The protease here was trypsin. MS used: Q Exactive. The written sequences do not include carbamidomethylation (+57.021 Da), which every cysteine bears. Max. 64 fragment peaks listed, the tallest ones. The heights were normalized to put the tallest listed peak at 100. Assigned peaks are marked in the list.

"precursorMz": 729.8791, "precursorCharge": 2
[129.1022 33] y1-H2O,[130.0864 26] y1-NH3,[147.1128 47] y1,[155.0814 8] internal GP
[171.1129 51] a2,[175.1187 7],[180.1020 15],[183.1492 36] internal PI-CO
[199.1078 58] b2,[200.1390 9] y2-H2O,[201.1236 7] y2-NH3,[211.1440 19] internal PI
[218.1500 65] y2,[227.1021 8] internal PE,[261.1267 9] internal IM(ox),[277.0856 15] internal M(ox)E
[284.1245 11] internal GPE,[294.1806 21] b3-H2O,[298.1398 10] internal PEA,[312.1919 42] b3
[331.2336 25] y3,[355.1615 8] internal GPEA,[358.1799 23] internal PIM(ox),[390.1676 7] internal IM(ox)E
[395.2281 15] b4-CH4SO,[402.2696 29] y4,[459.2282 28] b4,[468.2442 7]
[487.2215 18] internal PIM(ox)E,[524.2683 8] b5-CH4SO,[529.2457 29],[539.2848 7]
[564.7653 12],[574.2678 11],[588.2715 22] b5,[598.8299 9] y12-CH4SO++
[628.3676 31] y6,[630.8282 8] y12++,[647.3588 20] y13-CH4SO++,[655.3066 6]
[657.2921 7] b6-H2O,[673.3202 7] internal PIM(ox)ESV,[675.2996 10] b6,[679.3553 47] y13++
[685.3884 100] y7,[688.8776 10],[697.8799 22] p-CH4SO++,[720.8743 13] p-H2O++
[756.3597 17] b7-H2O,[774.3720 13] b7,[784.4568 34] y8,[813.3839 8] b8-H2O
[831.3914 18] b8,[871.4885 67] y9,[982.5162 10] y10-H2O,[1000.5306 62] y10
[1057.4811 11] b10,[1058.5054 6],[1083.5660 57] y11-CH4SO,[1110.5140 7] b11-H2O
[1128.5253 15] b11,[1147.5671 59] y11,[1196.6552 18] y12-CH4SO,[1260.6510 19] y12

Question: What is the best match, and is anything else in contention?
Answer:
1. TPIM(ox)ESVGPEALAK - almost certain

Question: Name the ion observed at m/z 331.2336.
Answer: At m/z 331.2336 the ion is y3, which denotes the last 3 residues (LAK), charge 1+.

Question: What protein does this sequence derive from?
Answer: 3-hydroxyacyl-CoA dehydrogenase type II (Short-chain type dehydrogenase/reductase) (FRAAL3518, Q0RJZ9), residues 197 to 210.

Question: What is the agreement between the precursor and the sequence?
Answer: Calc. m/z 729.8791, error 0.0 ppm.

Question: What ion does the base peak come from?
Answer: It is y7 at m/z 685.3884: the last 7 residues (GPEALAK), charge 1+.